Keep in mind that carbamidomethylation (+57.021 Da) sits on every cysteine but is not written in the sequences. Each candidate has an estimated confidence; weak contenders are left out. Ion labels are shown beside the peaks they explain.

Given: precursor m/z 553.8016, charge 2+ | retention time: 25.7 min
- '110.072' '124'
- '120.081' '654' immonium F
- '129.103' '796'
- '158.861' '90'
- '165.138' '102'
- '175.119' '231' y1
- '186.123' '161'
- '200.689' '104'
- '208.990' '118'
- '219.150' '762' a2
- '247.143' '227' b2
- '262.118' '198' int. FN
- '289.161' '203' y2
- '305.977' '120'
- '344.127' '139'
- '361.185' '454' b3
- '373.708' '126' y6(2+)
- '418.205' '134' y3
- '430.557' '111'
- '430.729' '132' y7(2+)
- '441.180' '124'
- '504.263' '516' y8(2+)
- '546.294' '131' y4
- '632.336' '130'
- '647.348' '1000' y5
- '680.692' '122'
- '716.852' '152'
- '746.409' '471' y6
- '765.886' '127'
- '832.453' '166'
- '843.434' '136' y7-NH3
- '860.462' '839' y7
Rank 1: VFNVTKENR
Posterior probability: 99%
Mods: none; Formula: C48H79N15O15; Error: +0.6 ppm; Intensity explained: 70%; From protein: Cancer-related nucleoside-triphosphatase (NTPCR, Q9BSD7); Neutral mass: 1105.589 Da; Order not fixed by the main ion series: none

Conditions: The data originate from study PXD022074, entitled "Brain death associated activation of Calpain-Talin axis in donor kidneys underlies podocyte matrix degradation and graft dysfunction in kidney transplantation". The biological material was derived from Homo sapiens. The sample: run type: fraction series; material: kidney cortex biopsy, pooled; fraction: gel slice 20. Enzyme: trypsin. Recorded on Q Exactive HF.